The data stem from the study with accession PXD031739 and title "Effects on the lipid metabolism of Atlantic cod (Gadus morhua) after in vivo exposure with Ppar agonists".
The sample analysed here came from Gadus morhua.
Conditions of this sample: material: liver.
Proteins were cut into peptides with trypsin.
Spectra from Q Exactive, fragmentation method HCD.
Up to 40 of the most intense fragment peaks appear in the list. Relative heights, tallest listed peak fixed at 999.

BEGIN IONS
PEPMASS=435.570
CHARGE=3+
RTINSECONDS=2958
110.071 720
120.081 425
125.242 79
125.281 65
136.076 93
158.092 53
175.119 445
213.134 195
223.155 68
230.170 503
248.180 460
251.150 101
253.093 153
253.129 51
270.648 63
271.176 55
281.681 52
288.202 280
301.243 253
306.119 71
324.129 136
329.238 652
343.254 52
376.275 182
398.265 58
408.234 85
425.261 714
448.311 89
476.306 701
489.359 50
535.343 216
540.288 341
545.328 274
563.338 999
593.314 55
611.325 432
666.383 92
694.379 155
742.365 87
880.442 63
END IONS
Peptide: [+229.1629]-VFSMADHLR
P(correct): 99%
Theoretical neutral mass: 1303.6910 Da
Matched intensity: 87%
Backbone bonds with an ion: 8 of 8
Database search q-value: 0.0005
Protein: Profilin (LOC115555837, A0A8C5BAI8)
Protein positions: 128-136
Taxon: Gadus morhua
Observed mass: 1303.688 Da
Identified fragments: 563.338 b3 | 110.071 imm H | 425.261 y3 | 476.306 b2 | 329.238 b1 | 230.170 intact tag | 175.119 y1 | 611.325 y5 | 120.081 imm F | 540.288 y4 | 288.202 y2 | 545.328 b3-18 | 301.243 a1 | 535.343 a3 | 213.134 y3(2+) | 694.379 b4 | 253.093 internal DH | 324.129 internal ADH | 251.150 internal HL | 666.383 a4 | 448.311 a2 | 742.365 y6 | 408.234 y3-17 | 223.155 internal HL-28 | 880.442 b6 | 270.648 y4(2+) | 593.314 y5-18 | 271.176 y2-17 | 158.092 y1-17